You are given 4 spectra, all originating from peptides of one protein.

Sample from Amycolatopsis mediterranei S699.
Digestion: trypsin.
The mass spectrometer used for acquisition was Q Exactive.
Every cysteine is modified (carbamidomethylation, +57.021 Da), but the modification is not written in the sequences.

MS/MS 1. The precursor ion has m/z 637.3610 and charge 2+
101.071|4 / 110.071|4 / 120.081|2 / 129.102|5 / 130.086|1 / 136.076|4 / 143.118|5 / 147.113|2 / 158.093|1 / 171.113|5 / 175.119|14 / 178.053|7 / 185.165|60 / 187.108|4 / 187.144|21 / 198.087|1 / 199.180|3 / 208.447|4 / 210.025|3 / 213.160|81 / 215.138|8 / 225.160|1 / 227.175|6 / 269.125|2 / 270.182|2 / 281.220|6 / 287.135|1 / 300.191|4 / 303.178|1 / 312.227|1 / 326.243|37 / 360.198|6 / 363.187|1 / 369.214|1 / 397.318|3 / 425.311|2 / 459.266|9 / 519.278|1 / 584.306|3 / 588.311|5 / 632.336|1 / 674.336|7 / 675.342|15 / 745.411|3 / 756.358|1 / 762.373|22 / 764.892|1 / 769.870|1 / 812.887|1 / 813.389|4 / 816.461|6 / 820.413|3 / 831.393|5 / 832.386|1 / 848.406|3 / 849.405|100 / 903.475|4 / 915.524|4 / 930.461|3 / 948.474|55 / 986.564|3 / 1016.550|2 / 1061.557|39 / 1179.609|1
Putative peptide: VLLVSSSEVGQR - 0.99
Assignments: 175.12: y1, 303.18: y2, 360.20: y3, 459.27: y4, 588.31: y5, 675.34: y6, 762.37: y7, 849.41: y8, 948.47: y9, 1061.56: y10, 213.16: b2, 326.24: b3, 425.31: b4, 158.09: y1-17, 831.39: y8-18, 832.39: y8-17, 930.46: y9-18, 185.17: a2, 397.32: a4, 187.11: int. VS, 199.18: int. LL-28, 227.18: int. LL, 300.19: int. LVS, 101.07: imm(Q)
Likely interfering peptide: GTQAVALSEQLR (2+), giving 287.14: b3, 632.34: y5, 816.46: y7, 915.52: y8, 986.56: y9

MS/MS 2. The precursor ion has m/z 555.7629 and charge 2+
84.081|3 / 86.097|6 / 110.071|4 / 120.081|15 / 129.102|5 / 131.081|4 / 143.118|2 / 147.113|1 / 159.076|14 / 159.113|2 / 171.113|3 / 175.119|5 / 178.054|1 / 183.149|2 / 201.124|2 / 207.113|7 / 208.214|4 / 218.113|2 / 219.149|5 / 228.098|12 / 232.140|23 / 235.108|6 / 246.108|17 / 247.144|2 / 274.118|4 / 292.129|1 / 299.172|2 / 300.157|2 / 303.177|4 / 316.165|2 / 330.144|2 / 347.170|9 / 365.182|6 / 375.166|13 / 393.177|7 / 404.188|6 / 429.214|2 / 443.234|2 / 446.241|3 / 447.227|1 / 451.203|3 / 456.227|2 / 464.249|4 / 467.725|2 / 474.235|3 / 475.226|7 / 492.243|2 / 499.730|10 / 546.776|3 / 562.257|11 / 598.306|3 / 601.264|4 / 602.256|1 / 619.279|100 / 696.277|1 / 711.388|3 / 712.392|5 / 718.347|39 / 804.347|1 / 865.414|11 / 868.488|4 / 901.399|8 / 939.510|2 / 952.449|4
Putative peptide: TGSFVGSAGDGR - 0.99
Assignments: 175.12: y1, 232.14: y2, 347.17: y3, 404.19: y4, 475.23: y5, 562.26: y6, 619.28: y7, 718.35: y8, 865.41: y9, 952.45: y10, 159.08: b2, 246.11: b3, 393.18: b4, 492.24: b5, 330.14: y3-17, 601.26: y7-18, 602.26: y7-17, 467.73: y10-18^2+, 228.10: b3-18, 375.17: b4-18, 474.24: b5-18, 131.08: a2, 218.11: a3, 365.18: a4, 464.25: a5, 207.11: int. SF-28, 219.15: int. FV-28, 235.11: int. SF, 247.14: int. FV, 274.12: int. GSF-18, 292.13: int. GSF, 120.08: imm(F)

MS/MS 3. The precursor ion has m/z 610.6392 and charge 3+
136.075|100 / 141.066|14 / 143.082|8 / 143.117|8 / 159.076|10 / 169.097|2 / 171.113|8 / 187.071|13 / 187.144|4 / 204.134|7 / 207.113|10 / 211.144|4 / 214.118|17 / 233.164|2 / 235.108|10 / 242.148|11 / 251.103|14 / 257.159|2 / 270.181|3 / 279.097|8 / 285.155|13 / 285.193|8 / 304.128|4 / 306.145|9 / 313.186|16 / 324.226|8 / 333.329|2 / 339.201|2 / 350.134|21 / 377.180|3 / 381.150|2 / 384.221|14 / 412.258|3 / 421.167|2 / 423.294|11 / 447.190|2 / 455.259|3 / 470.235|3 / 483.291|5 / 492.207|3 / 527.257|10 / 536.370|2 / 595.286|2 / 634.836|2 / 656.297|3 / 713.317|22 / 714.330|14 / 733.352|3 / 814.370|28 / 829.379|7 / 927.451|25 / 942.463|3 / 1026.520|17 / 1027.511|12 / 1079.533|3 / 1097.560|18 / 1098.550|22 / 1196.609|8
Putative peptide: ADYAAAAVAVLTGEGHEGK - 0.99
Assignments: 204.13: y2, 470.24: y4, 527.26: y5, 656.30: y6, 713.32: y7, 814.37: y8, 927.45: y9, 1026.52: y10, 1097.56: y11, 187.07: b2, 350.13: b3, 421.17: b4, 492.21: b5, 733.35: b8, 1079.53: y11-18, 159.08: a2, 143.08: int. AA, 143.12: int. AV-28, 171.11: int. AV, 207.11: int. YA-28, 214.12: int. AAA, 235.11: int. YA, 242.15: int. AAV, 251.10: int. DY-28, 270.18: int. VAV, 279.10: int. DY, 285.16: int. AAAA, 306.15: int. YAA, 313.19: int. AAAV, 377.18: int. YAAA, 381.15: int. GEGH, 136.08: imm(Y)

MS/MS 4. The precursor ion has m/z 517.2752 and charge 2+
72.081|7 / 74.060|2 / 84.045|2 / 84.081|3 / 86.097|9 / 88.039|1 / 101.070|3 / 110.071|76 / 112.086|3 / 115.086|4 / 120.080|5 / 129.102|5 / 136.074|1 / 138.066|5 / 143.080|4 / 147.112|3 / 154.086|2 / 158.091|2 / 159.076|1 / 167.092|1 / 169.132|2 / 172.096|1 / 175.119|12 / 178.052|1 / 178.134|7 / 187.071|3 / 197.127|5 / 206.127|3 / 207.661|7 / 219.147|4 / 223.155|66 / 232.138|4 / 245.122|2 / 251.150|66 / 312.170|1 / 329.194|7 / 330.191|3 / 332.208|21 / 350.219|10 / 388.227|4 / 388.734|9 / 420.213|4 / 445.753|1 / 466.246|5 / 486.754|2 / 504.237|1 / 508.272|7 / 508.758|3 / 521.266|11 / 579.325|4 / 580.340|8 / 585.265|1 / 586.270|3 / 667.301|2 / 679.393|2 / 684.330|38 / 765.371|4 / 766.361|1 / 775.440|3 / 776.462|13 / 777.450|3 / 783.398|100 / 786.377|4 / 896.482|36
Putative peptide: HLVYTSASR - 0.99
Assignments: 175.12: y1, 521.27: y5, 684.33: y6, 783.40: y7, 896.48: y8, 251.15: b2, 350.22: b3, 158.09: y1-17, 245.12: y2-17, 504.24: y5-17, 667.30: y6-17, 332.21: b3-18, 223.16: a2, 508.27: p-18^2+, 508.76: p-17^2+, 159.08: int. SA, 72.08: imm(V), 74.06: imm(T), 86.10: imm(L/I), 110.07: imm(H), 112.09: imm(R-17), 136.07: imm(Y)

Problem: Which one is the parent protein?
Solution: Nucleotide-diphosphate-sugar epimerase/NmrA family protein (RAM_15580, A0A9R0U8A6).

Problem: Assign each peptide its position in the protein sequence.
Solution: VLLVSSSEVGQR (69-80), HLVYTSASR (98-106), TGSFVGSAGDGR (154-165), ADYAAAAVAVLTGEGHEGK (172-190).

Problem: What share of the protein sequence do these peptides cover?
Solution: 52/285 residues (18%).